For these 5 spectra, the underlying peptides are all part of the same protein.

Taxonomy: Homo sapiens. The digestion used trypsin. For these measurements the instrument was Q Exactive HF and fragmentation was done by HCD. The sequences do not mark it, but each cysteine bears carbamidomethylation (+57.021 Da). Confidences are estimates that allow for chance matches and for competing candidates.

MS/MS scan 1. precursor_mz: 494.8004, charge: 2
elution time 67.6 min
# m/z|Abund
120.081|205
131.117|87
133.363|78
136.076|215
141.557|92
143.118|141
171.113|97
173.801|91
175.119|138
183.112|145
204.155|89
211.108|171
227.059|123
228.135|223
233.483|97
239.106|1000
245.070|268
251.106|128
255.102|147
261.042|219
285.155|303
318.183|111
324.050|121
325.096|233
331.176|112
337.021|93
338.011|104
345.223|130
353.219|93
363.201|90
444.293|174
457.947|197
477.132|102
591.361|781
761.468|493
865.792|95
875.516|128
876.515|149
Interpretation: LNGIFVLGR
Probability correct: 99%
Alternative assignments: -
Identified fragments: 120.081: imm. F | 175.119: y_1 | 211.108: b_2-NH3 | 228.135: b_2 | 285.155: b_3 | 318.183: GIF internal | 345.223: y_3 | 444.293: y_4 | 591.361: y_5 | 761.468: y_7 | 875.516: y_8

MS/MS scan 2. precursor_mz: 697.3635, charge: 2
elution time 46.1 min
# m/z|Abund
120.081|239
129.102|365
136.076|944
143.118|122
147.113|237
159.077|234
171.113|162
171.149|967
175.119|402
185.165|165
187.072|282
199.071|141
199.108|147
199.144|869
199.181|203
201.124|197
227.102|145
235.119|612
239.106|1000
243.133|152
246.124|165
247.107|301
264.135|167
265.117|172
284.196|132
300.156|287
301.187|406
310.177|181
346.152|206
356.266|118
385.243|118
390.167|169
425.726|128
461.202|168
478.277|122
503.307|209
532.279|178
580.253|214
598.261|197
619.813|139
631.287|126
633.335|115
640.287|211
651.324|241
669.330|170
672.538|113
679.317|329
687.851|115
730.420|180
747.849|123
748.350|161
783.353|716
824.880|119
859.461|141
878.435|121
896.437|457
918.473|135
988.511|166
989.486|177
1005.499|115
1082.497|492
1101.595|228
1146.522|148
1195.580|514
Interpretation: VVLGEIGGTEEYK
Probability correct: 99%
Alternative assignments: -
Identified fragments: 129.102: y_1-H2O | 136.076: imm. Y | 147.113: y_1 | 171.149: a_2 | 199.144: b_2 | 300.156: LGE internal | 310.177: y_2 | 783.353: y_7 | 878.435: y_8-H2O | 896.437: y_8 | 1082.497: y_10 | 1195.580: y_11

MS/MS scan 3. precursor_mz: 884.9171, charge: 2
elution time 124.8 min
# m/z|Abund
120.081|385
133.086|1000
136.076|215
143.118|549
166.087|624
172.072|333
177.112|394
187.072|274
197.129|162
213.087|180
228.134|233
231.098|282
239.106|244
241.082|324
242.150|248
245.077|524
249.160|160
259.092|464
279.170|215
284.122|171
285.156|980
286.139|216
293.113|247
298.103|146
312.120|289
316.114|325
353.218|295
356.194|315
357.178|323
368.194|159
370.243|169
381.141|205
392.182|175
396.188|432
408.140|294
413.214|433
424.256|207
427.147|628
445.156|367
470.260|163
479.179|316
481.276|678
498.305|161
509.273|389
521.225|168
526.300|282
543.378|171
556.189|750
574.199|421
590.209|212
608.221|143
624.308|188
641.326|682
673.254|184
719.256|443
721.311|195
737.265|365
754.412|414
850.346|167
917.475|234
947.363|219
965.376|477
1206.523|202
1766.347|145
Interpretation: EEADEYIDIGALNGIF
Probability correct: 99%
Alternative assignments: -
Identified fragments: 120.081: imm. F | 136.076: imm. Y | 166.087: y_1 | 231.098: a_2 | 241.082: b_2-H2O | 242.150: IGA internal | 259.092: b_2 | 279.170: y_2 | 285.156: LNG internal | 286.139: DIG internal | 298.103: EAD-H2O internal | 312.120: b_3-H2O | 316.114: EAD internal | 356.194: GALN internal | 357.178: DIGA internal | 392.182: YID internal | 408.140: DEY internal | 427.147: b_4-H2O | 445.156: b_4 | 479.179: ADEY internal | 521.225: DEYI internal | 556.189: b_5-H2O | 574.199: b_5 | 719.256: b_6-H2O | 737.265: b_6 | 850.346: b_7 | 947.363: b_8-H2O | 965.376: b_8 | 1206.523: b_11

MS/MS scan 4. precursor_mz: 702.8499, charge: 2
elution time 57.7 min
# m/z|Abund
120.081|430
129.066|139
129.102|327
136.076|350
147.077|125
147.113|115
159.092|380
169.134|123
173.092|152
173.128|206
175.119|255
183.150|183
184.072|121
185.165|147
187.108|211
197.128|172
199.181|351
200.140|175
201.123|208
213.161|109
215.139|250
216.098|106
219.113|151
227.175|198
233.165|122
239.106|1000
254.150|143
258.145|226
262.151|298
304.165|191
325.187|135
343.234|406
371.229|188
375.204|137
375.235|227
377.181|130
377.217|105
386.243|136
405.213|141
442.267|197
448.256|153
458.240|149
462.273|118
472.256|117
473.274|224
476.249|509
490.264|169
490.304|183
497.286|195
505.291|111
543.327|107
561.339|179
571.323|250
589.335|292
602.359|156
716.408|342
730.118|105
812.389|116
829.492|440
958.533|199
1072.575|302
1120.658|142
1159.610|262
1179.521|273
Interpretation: GGMSNELNNIISR
Probability correct: 99%
Alternative assignments: -
Identified fragments: 175.119: y_1 | 262.151: y_2 | 375.235: y_3 | 602.359: y_5 | 716.408: y_6 | 829.492: y_7 | 958.533: y_8 | 1072.575: y_9 | 1159.610: y_10

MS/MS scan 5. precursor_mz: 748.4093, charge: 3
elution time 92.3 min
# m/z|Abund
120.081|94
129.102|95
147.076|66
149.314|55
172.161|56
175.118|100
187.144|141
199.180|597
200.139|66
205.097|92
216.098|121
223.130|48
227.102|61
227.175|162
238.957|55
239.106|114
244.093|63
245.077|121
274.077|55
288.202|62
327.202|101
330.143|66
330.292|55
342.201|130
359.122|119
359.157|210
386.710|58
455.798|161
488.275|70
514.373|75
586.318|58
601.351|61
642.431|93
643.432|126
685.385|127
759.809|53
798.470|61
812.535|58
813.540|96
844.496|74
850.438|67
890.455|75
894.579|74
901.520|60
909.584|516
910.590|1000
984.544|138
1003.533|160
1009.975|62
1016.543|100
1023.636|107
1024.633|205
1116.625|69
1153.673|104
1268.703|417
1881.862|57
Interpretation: LLQDHPWLLSQNLVVKPDQ
Probability correct: 99%
Alternative assignments: -
Identified fragments: 147.076: y_1 | 199.180: a_2 | 227.175: b_2 | 244.093: y_2-H2O | 245.077: y_2-NH3 | 327.202: NLV internal | 330.143: SQN internal | 359.157: y_3 | 586.318: y_5 | 685.385: y_6 | 798.470: y_7 | 890.455: b_7 | 1003.533: b_8 | 1116.625: b_9

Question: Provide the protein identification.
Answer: ATP-citrate synthase (ACLY, P53396).

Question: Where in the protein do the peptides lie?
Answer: LLQDHPWLLSQNLVVKPDQ (43-61), GGMSNELNNIISR (664-676), VVLGEIGGTEEYK (714-726), EEADEYIDIGALNGIF (1046-1061), LNGIFVLGR (1057-1065).

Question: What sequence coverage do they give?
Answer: 65 of 1101 residues; coverage 6%.